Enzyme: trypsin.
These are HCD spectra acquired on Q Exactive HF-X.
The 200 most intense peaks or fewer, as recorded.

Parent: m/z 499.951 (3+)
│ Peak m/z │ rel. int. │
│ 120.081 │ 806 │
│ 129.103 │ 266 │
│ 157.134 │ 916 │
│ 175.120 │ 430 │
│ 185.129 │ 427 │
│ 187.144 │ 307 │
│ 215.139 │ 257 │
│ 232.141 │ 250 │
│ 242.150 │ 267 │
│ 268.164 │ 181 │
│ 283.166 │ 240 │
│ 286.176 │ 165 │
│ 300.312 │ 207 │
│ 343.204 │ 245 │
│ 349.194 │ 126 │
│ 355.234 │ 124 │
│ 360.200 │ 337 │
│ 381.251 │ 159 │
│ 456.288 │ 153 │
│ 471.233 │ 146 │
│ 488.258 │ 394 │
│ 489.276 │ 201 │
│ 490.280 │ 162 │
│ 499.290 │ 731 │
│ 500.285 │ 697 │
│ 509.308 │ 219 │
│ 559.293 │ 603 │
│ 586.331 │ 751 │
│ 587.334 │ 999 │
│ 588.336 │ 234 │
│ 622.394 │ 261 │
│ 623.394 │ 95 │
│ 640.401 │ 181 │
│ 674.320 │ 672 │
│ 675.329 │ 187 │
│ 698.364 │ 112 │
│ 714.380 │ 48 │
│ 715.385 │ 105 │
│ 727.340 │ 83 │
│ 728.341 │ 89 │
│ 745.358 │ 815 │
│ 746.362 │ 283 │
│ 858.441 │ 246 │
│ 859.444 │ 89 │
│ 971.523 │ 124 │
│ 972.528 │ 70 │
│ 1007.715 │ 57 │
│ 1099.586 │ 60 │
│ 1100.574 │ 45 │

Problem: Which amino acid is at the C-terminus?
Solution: Arginine, R.

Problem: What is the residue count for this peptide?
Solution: 14 amino acid residues.

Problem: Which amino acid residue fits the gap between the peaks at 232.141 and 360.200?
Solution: For a gap of 128.059, the match is glutamine (Q), with residue mass 128.059.

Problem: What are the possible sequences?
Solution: ALTIQLLADAQQGR
Certainty: 0.99

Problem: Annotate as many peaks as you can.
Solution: 157.134 a2 | 745.358 y7 | 674.320 y6 | 559.293 y5 | 175.120 y1 | 185.129 b2 | 488.258 y4 | 360.200 y3 | 187.144 internal LT-CO | 746.362 y7 M+1 | 242.150 internal IQ | 622.394 b6-H2O | 215.139 internal LT | 232.141 y2 | 858.441 y8 | 509.308 b5-H2O | 675.329 y6 M+1 | 640.401 b6 | 268.164 b3-H2O | 286.176 b3 | 381.251 b4-H2O | 471.233 y4-NH3 | 355.234 internal IQL | 971.523 y9 | 623.394 b6-H2O M+1 | 859.444 y8 M+1 | 727.340 y7-H2O | 972.528 y9 M+1 | 1099.586 y10

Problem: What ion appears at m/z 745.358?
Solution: Identity of m/z 745.358: y7 - the last 7 residues (ADAQQGR), charge 1+.